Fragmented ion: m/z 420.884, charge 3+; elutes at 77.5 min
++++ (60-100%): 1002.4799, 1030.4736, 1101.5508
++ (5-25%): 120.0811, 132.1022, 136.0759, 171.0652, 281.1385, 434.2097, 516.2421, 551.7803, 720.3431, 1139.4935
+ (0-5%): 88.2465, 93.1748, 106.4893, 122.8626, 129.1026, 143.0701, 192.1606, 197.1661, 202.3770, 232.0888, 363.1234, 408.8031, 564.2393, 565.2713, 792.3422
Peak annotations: y1 +I 132.1022; b4 564.2393; b5 +R 720.3431; b6 2+ +F 434.2097; b7 +Y 1030.4736; b8 2+ +V 565.2713; a7 1002.4799; imm(F) 120.0811; imm(Y) 136.0759
Ranked matches:
1. REYDRFYVI [99%]
PTMs: none | Backbone bonds with an ion: 5 of 8 | Protein: Zinc finger protein 277 (ZNF277, Q9NRM2) | Protein positions: 256-264 | Taxon: Homo sapiens | Measured neutral mass: 1259.630 Da | Order not fixed by the main ion series: R1-D4

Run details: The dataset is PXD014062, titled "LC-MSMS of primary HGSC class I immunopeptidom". The sample material stems from Homo sapiens. Tumor homogenized in CHAPS lysis buffer; MHC class I peptides immunoprecipitated with W6/32 antibody beads, dried; nano-LC C18 56-min gradient on Q Exactive HF, data-dependent top-20 MS/MS. Experimental condition: material: ovarian tumor tissue; clinical group: high-grade serous ovarian carcinoma; extract: MHC class I immunoprecipitated peptides (W6/32). The peptides were not produced by a protease digestion step. Data were collected on Q Exactive HF.